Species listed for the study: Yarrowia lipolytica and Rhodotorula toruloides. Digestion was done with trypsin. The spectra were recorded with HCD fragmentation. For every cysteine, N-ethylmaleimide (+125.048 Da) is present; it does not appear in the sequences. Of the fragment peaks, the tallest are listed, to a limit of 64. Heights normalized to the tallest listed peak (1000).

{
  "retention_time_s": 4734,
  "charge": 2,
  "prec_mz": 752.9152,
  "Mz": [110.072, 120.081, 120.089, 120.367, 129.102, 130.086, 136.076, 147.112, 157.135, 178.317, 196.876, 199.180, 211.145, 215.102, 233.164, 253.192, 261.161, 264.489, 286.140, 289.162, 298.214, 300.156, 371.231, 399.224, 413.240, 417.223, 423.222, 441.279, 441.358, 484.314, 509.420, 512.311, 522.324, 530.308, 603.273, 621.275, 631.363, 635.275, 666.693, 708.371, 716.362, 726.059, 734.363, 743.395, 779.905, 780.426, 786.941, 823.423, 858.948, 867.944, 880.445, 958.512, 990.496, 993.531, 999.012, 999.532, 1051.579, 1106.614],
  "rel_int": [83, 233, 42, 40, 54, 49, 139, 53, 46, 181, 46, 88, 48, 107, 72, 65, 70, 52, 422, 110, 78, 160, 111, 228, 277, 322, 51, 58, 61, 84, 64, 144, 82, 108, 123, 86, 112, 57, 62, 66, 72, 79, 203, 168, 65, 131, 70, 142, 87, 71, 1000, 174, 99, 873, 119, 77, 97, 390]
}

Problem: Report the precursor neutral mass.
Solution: Neutral mass: 1503.816 Da; formula: (m/z − 1.00728) × 2.

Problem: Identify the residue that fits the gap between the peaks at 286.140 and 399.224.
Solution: The difference is 113.084, which corresponds to leucine or isoleucine (L/I), residue mass 113.084.

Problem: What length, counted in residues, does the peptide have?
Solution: Peptide length = 14 residues.

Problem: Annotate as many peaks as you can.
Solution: {"147.112": "y1 +K", "522.324": "y4 +YIV", "823.423": "y7 +ADD", "880.445": "y8 +G", "993.531": "y9 +L", "1106.614": "y10 +L", "215.102": "b2 +VD", "286.140": "b3 +A", "399.224": "b4 +L", "512.311": "b5 +L", "129.102": "y1-H2O", "130.086": "y1-NH3", "734.363": "y6-H2O", "371.231": "a4", "484.314": "a5", "298.214": "ALL internal", "300.156": "DAL internal", "413.240": "DALL internal", "136.076": "imm(Y)"}

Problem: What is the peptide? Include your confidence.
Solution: VDALLLGADDYIVK
Probability: 0.99
Close rivals: -

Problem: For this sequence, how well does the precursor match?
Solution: We calculate m/z 752.9165, so the error is -1.7 ppm.

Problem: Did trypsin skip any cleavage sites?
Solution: Zero.

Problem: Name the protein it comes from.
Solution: RHTO0S11e06304g1_1 (RHTO0S_11e06304g, A0A061B7N3, Rhodotorula toruloides), residues 2054 to 2067 (not unique: other genes encoding it, 3).